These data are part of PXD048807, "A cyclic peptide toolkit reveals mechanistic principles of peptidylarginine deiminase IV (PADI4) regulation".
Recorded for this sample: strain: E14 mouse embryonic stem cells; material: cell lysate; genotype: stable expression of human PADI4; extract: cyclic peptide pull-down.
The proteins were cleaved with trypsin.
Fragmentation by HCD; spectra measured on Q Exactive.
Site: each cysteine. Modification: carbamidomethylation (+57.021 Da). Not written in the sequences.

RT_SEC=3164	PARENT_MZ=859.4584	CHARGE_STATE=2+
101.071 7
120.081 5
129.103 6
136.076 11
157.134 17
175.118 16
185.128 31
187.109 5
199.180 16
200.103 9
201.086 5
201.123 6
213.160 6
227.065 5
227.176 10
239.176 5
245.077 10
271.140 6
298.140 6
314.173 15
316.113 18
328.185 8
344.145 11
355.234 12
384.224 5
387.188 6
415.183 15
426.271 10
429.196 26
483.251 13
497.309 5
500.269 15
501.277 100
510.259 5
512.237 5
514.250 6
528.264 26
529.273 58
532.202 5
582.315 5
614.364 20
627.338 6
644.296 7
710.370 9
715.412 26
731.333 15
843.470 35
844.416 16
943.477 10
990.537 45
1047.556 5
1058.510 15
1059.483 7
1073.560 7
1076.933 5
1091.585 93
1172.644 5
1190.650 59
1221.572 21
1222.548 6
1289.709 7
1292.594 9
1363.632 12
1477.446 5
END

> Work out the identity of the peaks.
- 501.28: y4
- 1091.59: y9
- 1190.65: y10
- 990.54: y8
- 843.47: y7
- 185.13: b2
- 715.41: y6
- 429.20: b4
- 528.26: b5
- 614.36: y5
- 316.11: internal AED
- 157.13: a2
- 175.12: y1
- 415.18: internal AEDV
- 314.17: b3
- 500.27: a5
- 344.15: internal EDV
- 245.08: internal ED
- 710.37: b7-H2O
- 101.07: imm. Q
- 1289.71: y11
- 1073.56: y9-H2O
- 201.12: internal VT
- 627.34: b6
- 201.09: internal AE
- 1172.64: y10-H2O
- 120.08: imm. F
- 227.07: internal ED-H2O
- 510.26: b5-H2O

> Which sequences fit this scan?
1) LAEDVVTFQTLPTQR (99%)